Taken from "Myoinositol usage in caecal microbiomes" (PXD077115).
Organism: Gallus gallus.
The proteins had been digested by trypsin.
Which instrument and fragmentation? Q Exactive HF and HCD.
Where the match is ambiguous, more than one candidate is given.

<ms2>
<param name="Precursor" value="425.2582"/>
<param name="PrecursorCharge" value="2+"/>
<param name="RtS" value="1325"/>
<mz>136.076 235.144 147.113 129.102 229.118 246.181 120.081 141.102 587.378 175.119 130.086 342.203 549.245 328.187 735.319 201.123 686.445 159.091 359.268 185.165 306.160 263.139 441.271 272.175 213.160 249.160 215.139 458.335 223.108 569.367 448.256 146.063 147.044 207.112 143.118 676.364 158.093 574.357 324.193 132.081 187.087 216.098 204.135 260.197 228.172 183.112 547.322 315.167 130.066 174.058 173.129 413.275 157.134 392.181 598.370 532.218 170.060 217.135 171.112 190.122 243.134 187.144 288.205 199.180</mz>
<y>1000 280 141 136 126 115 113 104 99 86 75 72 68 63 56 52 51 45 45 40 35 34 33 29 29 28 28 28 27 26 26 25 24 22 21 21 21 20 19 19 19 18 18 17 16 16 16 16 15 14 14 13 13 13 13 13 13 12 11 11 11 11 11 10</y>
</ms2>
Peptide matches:
1) YLDVVLK - 0.50
2) YLDVVIK - 0.50
Peak annotations, assuming the first: 129.10 [y1-H2O], 130.09 [y1-NH3], 136.08 [Y immonium], 147.11 [y1], 249.16 [a2], 260.20 [y2], 328.19 [internal-LDV], 359.27 [y3], 392.18 [b3], 458.34 [y4], 686.45 [y6]